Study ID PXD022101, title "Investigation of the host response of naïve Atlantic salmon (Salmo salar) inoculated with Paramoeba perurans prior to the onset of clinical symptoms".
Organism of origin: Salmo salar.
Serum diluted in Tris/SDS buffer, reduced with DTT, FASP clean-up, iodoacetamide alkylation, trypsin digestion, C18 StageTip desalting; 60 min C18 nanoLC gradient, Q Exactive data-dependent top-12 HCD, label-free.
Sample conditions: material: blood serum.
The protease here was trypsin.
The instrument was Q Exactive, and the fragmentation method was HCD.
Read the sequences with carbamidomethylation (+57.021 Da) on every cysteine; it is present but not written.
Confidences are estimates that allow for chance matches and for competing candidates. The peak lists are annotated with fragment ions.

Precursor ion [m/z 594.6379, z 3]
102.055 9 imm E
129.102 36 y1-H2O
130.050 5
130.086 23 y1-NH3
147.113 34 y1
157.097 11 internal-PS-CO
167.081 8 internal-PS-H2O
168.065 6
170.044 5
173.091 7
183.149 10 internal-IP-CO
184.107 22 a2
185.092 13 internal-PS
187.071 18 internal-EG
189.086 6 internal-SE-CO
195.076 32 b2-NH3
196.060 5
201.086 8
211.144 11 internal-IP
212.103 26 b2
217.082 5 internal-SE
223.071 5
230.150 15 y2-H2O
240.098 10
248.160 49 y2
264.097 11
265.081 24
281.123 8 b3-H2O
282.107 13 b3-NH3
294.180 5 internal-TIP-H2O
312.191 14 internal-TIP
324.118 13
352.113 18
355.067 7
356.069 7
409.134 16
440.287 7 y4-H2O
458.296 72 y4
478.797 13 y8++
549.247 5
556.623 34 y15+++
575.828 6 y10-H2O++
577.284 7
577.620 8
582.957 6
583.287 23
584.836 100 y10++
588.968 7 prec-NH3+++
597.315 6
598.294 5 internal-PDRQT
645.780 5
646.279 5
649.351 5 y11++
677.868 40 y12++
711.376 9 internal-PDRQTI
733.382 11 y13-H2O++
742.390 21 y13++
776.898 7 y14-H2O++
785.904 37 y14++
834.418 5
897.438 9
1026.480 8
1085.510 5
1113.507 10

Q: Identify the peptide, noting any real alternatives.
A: NPSEGEPDRQTIPLTK
Estimated confidence: 99%